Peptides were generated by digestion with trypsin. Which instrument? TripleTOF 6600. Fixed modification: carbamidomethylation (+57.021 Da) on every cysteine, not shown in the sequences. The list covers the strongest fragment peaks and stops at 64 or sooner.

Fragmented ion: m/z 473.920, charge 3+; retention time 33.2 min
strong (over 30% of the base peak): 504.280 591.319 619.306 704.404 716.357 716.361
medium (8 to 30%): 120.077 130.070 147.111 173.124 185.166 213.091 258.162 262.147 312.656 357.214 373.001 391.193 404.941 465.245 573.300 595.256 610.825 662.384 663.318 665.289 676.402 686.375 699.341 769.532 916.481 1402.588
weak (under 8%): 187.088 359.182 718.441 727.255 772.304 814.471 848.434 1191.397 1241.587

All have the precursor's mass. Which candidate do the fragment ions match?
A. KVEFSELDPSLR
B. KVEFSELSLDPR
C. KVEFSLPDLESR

KVEFSLPDLESR (C).

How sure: 99%
Fragment ions: 262.147 [y2], 357.214 [b3], 391.193 [y3], 504.280 [b4], 573.300 [b5-H2O], 591.319 [b5], 619.306 [y5], 676.402 [a6], 686.375 [b6-H2O], 699.341 [y6-NH3], 704.404 [b6], 716.357 [y6], 916.481 [b8]